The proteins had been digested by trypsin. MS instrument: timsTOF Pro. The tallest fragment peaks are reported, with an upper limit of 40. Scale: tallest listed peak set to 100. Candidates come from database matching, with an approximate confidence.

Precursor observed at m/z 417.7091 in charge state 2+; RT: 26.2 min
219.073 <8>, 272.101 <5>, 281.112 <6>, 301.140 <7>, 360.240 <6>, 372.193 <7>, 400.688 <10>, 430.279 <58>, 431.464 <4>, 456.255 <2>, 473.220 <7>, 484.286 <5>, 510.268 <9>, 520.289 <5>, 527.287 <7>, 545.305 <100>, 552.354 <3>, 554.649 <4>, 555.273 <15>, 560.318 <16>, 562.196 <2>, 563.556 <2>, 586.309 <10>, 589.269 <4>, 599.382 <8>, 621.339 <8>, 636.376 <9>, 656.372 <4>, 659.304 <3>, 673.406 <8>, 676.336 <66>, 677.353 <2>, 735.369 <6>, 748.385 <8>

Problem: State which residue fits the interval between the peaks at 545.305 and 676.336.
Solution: Between the peaks lies a gap of 131.031, matching methionine (M), for which the residue mass is 131.040.

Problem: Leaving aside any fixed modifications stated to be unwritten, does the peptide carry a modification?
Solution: No, none to report.

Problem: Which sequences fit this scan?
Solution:
- SAMDAIAR [strong, 95%]

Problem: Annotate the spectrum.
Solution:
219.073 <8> unassigned, 272.101 <5> b3-H2O, 281.112 <6> unassigned, 301.140 <7> unassigned, 360.240 <6> unassigned, 372.193 <7> unassigned, 400.688 <10> unassigned, 430.279 <58> y4, 431.464 <4> unassigned, 456.255 <2> unassigned, 473.220 <7> unassigned, 484.286 <5> unassigned, 510.268 <9> unassigned, 520.289 <5> unassigned, 527.287 <7> y5-H2O, 545.305 <100> y5, 552.354 <3> unassigned, 554.649 <4> unassigned, 555.273 <15> unassigned, 560.318 <16> unassigned, 562.196 <2> unassigned, 563.556 <2> unassigned, 586.309 <10> unassigned, 589.269 <4> b6, 599.382 <8> unassigned, 621.339 <8> unassigned, 636.376 <9> unassigned, 656.372 <4> unassigned, 659.304 <3> unassigned, 673.406 <8> unassigned, 676.336 <66> y6, 677.353 <2> unassigned, 735.369 <6> unassigned, 748.385 <8> unassigned

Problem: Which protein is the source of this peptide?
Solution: ATP synthase subunit c (atpE, A0A1B2TZ51), residues 27 to 34.

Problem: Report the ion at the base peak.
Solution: mz=545.305; ion=y5; description=the last 5 residues (DAIAR), charge 1+